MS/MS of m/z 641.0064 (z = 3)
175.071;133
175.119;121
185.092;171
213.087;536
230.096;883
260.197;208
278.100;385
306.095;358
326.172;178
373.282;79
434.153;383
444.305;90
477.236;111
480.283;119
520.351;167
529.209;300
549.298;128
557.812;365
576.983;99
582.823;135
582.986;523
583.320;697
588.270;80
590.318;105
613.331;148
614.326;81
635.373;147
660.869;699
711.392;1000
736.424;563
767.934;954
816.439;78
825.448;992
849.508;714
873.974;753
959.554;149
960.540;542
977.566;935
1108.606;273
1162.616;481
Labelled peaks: y1 (175.12), y3 (444.31), y9++ (582.82), y11++ (660.87), y12++ (711.39), y13++ (767.93), y14++ (825.45), y15++ (873.97), y15+++ (582.99), b2 (175.07), y14-H2O++ (816.44), internal PDL (326.17), y15+++ M+1 (583.32)
Possible sequences:
- SSPDLTGVVTIYEDLRR [high, 99%]
Modifications: none
Monoisotopic mass: 1919.9953 Da
Precursor mass error: +1.1 ppm
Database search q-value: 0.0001

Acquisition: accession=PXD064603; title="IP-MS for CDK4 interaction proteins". The sample under study is from Homo sapiens. The sample: strain: HEK-293T; material: cells; genotype: Flag empty vector; treatment: anti-Flag immunoprecipitation; time: 48 h after transfection; extract: Flag M2-agarose pull-down, SDS-PAGE. The digest was prepared with trypsin. These are HCD spectra acquired on Orbitrap Fusion Lumos.